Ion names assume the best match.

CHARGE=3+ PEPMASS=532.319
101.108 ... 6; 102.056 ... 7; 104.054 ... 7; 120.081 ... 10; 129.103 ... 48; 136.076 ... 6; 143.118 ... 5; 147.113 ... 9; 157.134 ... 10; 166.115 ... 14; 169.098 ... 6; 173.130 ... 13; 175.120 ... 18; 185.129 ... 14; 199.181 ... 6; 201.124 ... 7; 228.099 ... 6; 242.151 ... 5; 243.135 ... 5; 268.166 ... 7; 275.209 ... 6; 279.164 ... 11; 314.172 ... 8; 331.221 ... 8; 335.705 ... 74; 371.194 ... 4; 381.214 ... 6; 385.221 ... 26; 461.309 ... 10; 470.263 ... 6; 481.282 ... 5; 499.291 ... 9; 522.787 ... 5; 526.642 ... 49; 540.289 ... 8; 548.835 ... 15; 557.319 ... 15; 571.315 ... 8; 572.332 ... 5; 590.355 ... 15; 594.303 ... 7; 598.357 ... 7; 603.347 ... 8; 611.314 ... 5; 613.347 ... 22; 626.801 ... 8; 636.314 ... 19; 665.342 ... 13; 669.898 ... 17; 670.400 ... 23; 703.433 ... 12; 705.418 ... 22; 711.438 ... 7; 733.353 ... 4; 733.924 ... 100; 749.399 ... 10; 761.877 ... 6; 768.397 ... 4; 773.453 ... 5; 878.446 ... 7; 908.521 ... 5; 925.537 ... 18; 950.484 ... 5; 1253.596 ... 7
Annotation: {"175.120": "y1 +R", "331.221": "y2 +R", "166.115": "y2^2", "557.319": "y4 +PE", "279.164": "y4^2", "670.400": "y5 +I", "335.705": "y5^2", "548.835": "y9^2", "613.347": "y10^2 +E", "669.898": "y11^2 +L", "705.418": "y12^2 +A", "733.924": "y13^2 +G", "499.291": "b5", "598.357": "b6 +V", "711.438": "b7 +L", "925.537": "b9 +VD", "540.289": "y4-NH3", "768.397": "y6-NH3", "169.098": "b2-NH3", "120.081": "b3-H2O^2", "481.282": "b5-H2O", "908.521": "b9-NH3", "101.108": "a1", "526.642": "prec-NH3^3", "242.151": "int GAL", "243.135": "int LE", "371.194": "int GALE", "102.056": "immonium E"}
Call: KGALEVLVDIPERR (0.99)
Monoisotopic mass: 1593.9202 Da
Matched intensity: 59%
Bond coverage: 11 of 13
Protein: Efflux RND transporter periplasmic adaptor subunit (C3Y92_16865, A0A4P6HQ36)
Location: 213-226
Measured neutral mass: 1593.935 Da
Residues the ladder does not order: V8-D9, P11-E12
Probably co-isolated: LAELGEAFGR [z=2] - b2 185.129, b3 314.172, y6 636.314, y7 749.399, y8 878.446

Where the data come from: The sample: material: cells; genotype: wild type; treatment: electron donor: methanol; dose: 20 mM; medium: sulfate basal medium with cobalt and vitamin B12; time: mid-exponential phase. Enzyme used for proteolysis: trypsin. Fragmentation was carried out by HCD, with Orbitrap Exploris 480 as the instrument.